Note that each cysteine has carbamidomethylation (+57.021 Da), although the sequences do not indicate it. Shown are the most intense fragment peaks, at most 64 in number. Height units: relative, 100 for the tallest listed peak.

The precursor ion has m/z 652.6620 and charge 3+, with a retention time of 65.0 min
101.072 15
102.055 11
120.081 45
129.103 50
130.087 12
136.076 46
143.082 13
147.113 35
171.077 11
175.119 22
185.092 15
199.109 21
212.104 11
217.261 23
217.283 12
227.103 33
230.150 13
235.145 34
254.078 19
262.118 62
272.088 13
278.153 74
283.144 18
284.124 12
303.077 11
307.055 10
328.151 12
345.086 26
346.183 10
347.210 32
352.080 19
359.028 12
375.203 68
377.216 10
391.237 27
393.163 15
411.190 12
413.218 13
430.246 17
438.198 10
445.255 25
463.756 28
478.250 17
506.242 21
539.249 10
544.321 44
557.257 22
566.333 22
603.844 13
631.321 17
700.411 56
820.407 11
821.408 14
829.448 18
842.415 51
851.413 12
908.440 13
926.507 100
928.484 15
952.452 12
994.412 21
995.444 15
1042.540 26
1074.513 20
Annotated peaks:
ion	m/z
imm. Q	101.072
imm. E	102.055
b2+	143.082
y1+	175.119
internal-PEG	284.124
internal-TEP	328.151
y3+	346.183
y4+	445.255
y9++	463.756
y5+	544.321
internal-PETTQ	557.257
y7+	700.411
y8+	829.448
y9+	926.507
ID: AATTEPETTQPEGVVVNGR
Match confidence: 90%
Also possible: n/a
Modifications: none
Molecular formula: C81H134N24O32
Intensity explained: 25%
Bond coverage: 8 of 18
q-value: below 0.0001
Species: Homo sapiens

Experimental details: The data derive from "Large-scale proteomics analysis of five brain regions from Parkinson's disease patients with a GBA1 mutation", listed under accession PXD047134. The sample was obtained from Homo sapiens. Tissue lysed in 5% SDS, S-Trap digestion with trypsin, nanoUPLC C18 (T3 HSS) 150 min gradient, Q Exactive HFX, data-dependent acquisition Top20. Conditions of this sample: material: brain tissue; clinical group: idiopathic Parkinson's disease. Digested with trypsin. Fragment ions were generated by HCD.